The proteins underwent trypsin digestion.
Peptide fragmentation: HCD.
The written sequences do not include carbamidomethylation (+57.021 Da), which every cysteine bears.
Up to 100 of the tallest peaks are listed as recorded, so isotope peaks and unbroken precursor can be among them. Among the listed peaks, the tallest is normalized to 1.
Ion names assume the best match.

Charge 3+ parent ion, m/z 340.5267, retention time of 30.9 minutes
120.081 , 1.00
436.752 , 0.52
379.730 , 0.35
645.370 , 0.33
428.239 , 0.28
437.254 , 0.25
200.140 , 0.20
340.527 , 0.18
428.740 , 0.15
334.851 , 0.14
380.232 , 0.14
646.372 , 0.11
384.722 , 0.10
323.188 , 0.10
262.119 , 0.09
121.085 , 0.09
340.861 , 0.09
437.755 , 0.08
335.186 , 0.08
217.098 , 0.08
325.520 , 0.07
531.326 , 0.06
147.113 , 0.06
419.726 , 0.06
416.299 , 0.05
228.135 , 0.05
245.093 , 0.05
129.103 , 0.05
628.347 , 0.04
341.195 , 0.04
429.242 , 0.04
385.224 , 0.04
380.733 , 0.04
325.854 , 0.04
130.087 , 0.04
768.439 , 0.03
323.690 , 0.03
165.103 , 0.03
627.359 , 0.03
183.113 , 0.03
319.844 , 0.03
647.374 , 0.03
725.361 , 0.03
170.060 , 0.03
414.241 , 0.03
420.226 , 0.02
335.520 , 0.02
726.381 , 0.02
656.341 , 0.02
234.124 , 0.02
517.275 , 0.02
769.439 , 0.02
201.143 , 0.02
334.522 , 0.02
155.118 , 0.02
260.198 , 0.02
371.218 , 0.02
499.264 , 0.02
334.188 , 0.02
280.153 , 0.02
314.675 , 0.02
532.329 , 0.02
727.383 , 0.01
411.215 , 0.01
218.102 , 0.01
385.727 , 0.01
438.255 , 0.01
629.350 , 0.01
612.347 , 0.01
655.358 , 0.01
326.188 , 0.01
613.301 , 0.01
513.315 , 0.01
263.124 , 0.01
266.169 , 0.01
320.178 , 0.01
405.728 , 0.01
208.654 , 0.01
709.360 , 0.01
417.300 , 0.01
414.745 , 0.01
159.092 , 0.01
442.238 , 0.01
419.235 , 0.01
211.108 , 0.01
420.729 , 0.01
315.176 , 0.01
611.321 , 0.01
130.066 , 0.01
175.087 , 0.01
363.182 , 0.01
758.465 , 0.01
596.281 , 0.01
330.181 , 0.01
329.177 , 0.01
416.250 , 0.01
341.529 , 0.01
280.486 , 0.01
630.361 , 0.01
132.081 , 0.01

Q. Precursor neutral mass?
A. (m/z − 1.00728) × 3 = 1018.558 Da.

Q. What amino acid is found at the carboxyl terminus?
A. Lysine, K.

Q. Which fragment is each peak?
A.
120.081	immonium F
121.085	immonium F iso1
129.103	y1-H2O
130.087	y1-NH3
147.113	y1
200.140	y3-NH3++
208.654	y3++
228.135	NI internal
234.124	a2
245.093	b2-NH3
260.198	y2
262.119	b2
263.124	b2 iso1
266.169	y4++
314.675	y5-NH3++
315.176	y5-NH3++ iso1
323.188	y5++
323.690	y5++ iso1
334.522	parent-H2O+++
334.851	parent-NH3+++
335.186	parent-NH3+++ iso1
335.520	parent-NH3+++ iso2
340.527	parent+++
340.861	parent+++ iso1
341.195	parent+++ iso2
341.529	parent+++ iso3
371.218	y6-NH3++
379.730	y6++
380.232	y6++ iso1
380.733	y6++ iso2
416.299	y3
417.300	y3 iso1
428.239	y7-NH3++
428.740	y7-NH3++ iso1
429.242	y7-NH3++ iso2
436.752	y7++
437.254	y7++ iso1
437.755	y7++ iso2
438.255	y7++ iso3
499.264	INDR internal
513.315	y4-H2O
531.326	y4
532.329	y4 iso1
627.359	y5-H2O
628.347	y5-NH3
629.350	y5-NH3 iso1
645.370	y5
646.372	y5 iso1
647.374	y5 iso2

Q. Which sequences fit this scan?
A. FNINDRIK
Est. probability: 99%
Not ruled out: none found

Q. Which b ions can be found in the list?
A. b2.